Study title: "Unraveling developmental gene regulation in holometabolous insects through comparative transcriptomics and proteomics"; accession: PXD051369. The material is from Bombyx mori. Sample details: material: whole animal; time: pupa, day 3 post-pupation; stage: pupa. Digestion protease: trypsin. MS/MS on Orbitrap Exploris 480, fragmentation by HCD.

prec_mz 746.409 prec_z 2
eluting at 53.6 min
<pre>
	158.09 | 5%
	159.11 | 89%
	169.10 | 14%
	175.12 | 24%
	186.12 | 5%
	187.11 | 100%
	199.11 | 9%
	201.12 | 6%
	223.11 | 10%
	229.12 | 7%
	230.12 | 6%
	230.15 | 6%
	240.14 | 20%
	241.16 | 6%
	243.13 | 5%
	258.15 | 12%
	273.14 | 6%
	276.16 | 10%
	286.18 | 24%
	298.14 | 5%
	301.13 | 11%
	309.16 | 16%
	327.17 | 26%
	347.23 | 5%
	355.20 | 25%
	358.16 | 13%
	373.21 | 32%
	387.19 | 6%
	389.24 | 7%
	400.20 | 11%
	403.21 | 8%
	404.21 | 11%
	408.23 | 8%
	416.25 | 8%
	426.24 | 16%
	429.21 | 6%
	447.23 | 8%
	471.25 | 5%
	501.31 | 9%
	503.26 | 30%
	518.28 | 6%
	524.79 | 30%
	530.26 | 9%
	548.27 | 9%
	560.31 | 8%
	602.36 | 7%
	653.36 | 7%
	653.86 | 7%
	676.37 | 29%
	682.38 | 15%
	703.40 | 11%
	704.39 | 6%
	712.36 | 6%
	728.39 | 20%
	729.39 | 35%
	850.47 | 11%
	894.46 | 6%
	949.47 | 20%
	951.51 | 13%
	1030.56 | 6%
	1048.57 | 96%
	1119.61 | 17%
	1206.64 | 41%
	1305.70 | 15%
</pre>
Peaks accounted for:
a2	159.11
b2-H2O	169.10
b2	187.11
int PT	199.11
int TK	230.15
y2-H2O	258.15
y2	276.16
b3	286.18
b4-H2O	355.20
b4	373.21
b5-H2O	426.24
int PTFT	447.23
y4	501.31
y9²⁺	524.79
int PTFTT	548.27
b11²⁺	560.31
y5	602.36
y12²⁺	653.36
y12²⁺+i	653.86
int PTFTTK	676.37
y6	703.40
y7	850.47
y8	951.51
y9-H2O	1030.56
y9	1048.57
b11	1119.61
y11	1206.64
y12	1305.70
ID: SVVSAPTFTTKPEK [0.99]
Modifications: none | Monoisotopic mass: 1490.7981 Da | Share of listed intensity explained: 62% | Backbone bonds with an ion: 11 of 13 | Precursor neutral mass: 1490.803 Da | Specificity: one end was not made by the enzyme